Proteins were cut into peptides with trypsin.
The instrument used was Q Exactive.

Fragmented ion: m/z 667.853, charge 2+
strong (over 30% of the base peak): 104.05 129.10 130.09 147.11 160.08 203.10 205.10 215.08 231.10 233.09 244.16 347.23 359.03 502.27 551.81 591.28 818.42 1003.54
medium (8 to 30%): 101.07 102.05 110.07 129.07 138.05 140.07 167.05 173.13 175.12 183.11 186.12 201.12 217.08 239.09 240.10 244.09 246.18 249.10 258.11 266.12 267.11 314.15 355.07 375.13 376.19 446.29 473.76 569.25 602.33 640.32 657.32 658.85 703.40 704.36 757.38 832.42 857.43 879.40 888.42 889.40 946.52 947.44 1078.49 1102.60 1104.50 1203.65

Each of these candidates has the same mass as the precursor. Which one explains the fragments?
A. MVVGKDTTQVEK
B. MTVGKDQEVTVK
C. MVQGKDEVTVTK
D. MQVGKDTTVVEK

B fits best.

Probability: 99%
Peak identities: {"y1+": 147.11, "y2+": 246.18, "y3+": 347.23, "y4+": 446.29, "y6+": 703.40, "y7+": 818.42, "y8+": 946.52, "y8++": 473.76, "y9+": 1003.54, "y9++": 502.27, "y10+": 1102.60, "y10++": 551.81, "y11+": 1203.65, "y11++": 602.33, "b2+": 233.09, "b8+": 889.40, "y1-H2O+": 129.10, "y1-NH3+": 130.09, "b2-H2O+": 215.08, "b3-H2O+": 314.15, "a2+": 205.10, "precursor-H2O++": 658.85, "TV-CO internal": 173.13, "TV-H2O internal": 183.11, "GK internal": 186.12, "TV internal": 201.12, "QE-H2O internal": 240.10, "DQ internal": 244.09, "QE internal": 258.11, "immonium Q": 101.07, "immonium E": 102.05, "immonium M": 104.05}